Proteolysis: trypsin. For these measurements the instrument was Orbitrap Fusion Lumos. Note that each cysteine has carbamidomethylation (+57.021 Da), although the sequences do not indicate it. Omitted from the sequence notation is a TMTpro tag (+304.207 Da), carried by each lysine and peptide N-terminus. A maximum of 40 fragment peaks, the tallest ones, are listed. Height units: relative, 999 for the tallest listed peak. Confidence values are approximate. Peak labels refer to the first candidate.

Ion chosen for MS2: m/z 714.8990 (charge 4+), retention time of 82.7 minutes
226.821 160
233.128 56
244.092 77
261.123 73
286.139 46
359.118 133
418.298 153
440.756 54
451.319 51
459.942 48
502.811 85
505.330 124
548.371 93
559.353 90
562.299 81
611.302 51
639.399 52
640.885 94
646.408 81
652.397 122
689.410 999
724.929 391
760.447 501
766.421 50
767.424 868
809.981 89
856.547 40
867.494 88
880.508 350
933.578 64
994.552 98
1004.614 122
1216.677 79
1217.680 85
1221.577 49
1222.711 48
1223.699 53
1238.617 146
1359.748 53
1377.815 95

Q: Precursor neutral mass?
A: 2855.567 Da [(m/z − 1.00728) × 4].

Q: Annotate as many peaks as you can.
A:
ion	m/z
internal PY-CO	233.128
internal NE	244.092
internal PY	261.123
internal DVA	286.139
internal NED	359.118
b1	418.298
y1	451.319
y10 3+	459.942
y7 2+	502.811
b2	505.330
y2	548.371
y8 2+	559.353
y9 2+	640.885
b3	652.397
y10 2+	689.410
y11 2+	724.929
y12 2+	760.447
b4	767.424
y13 2+	809.981
y14 2+	867.494
b5	880.508
y6	933.578
b6	994.552
y7	1004.614
b8	1238.617
y10	1377.815

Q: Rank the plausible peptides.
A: {"LSFDINEDVAAPYIATGARPK": "secure, 99%"}

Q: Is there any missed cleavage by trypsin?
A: Count: 0.